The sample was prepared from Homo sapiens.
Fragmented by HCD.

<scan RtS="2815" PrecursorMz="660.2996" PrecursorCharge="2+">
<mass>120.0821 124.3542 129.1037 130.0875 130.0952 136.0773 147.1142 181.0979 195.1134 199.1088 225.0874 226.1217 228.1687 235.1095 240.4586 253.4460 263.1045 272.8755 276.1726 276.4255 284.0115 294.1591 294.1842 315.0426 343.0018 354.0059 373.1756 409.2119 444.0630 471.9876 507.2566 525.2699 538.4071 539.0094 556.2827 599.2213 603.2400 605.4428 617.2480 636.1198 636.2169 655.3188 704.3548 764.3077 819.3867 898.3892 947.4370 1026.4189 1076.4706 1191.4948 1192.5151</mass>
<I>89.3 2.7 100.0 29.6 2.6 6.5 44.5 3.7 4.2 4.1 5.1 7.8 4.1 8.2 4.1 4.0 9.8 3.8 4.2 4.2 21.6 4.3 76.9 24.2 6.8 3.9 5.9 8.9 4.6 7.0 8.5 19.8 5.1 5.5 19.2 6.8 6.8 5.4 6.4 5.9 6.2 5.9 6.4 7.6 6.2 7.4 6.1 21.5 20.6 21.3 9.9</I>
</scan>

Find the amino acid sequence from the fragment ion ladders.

At charge 2+, a precursor m/z of 660.2996 gives a neutral mass of 1318.585 Da.

Reading the y ions from the C-terminus, with water plus a proton (19.018) as the start:
y1 147.1142: +128.0964 = K
y2 294.1842: +147.0700 = F
y3 409.2119: +115.0277 = D
y4 556.2827: +147.0708 = F
y 1076.4706: +520.1879 = residues not identified by this step
y 1191.4948: +115.0242 = D
MH+ - last y ion: 128.10 = K

Start at 1.007 (a proton) and follow the b series from the N-terminus:
b 373.1756: +372.1683 = tentatively W + W
b 617.2480: +244.0724 = a gap that fits D + E, or M(+15.99) + P (order open)
b 1026.4189: +409.1709 = residues not identified by this step
From the last b ion to the whole peptide (MH+, less water): 275.16 = a gap that fits F + K (order open)

Given the precursor mass, the b ion at 373.1756 and the y ion at 1076.4706 break bonds that are 129.05 apart: E
Given the precursor mass, the b ion at 617.2480 and the y ion at 556.2827 break bonds that are 147.07 apart: F

Partial sequence: KDE<gap 244.0724>FFDFK.

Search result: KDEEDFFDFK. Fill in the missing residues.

Gap 244.0724 -> ED (244.070)
Total: 1318.572 Da calculated, 1318.585 Da from the precursor.

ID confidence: firm, 99%
Assignments: imm. F at 120.0821 | y1-H2O at 129.1037 | y1-NH3 at 130.0875 | y1 at 147.1142 | b2-H2O at 226.1217 | internal DF-CO at 235.1095 | internal DF at 263.1045 | y2-H2O at 276.1726 | y2 at 294.1842 | b3 at 373.1756 | y3 at 409.2119 | y4 at 556.2827 | b5 at 617.2480 | b8 at 1026.4189 | y8 at 1076.4706 | y9 at 1191.4948